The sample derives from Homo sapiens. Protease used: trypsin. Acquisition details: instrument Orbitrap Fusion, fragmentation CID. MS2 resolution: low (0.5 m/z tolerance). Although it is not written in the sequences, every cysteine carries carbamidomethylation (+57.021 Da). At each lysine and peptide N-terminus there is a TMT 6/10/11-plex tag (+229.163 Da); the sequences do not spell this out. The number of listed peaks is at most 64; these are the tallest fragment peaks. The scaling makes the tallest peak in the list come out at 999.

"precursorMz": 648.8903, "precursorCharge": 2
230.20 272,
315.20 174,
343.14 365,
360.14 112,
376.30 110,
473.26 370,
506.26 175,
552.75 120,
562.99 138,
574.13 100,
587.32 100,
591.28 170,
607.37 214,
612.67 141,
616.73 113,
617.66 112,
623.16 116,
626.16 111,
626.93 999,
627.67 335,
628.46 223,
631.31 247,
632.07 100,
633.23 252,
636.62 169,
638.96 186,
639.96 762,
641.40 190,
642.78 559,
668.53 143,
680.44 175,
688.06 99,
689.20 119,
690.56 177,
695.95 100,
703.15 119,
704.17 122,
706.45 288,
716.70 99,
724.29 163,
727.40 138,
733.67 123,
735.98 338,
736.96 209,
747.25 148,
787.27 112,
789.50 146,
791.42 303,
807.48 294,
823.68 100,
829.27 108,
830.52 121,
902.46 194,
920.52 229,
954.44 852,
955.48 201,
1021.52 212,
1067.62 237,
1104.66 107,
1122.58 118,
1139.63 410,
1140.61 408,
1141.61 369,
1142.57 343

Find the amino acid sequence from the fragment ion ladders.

The precursor, m/z 648.8903 with charge state 2+, has neutral mass 1295.766 Da.

y ladder, read from the C-terminal end, beginning with water plus a proton (19.018):
y 591.28: +572.26 = a stretch of undetermined residues
y 791.42: +200.14 = tentatively A + E, or L/I + S, or T + V, order unknown
y 954.44: +163.02 = Y
The last y ion falls 342.33 short of MH+, which corresponds to L/I with the terminal +229.16

b series (read from the N-terminus; start 1.007, a proton):
b1 343.14: +342.13 = L/I with the terminal +229.16
b2 506.26: +163.12 = Y
b3 607.37: +101.11 = T
b4 706.45: +99.08 = V
b5 807.48: +101.03 = T
b6 920.52: +113.04 = L/I
b7 1021.52: +101.00 = T
b8 1122.58: +101.06 = T
Mass difference, last b ion to MH+ minus H2O: 156.18 = R

Matched to LYTVTITTR, 1295.765 Da calc. Telling L from I takes more than these masses.

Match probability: 99%
Interpreted peaks: a1 315.20; b1 343.14; y3-NH3 360.14; y4-NH3 473.26; b2 506.26; y5 591.28; b3 607.37; prec-H2O^2+ 639.96; b4 706.45; b5-H2O 789.50; y7 791.42; b5 807.48; b6-H2O 902.46; b6 920.52; y8 954.44; y8 M+1 955.48; b7 1021.52; b8-H2O 1104.66; b8 1122.58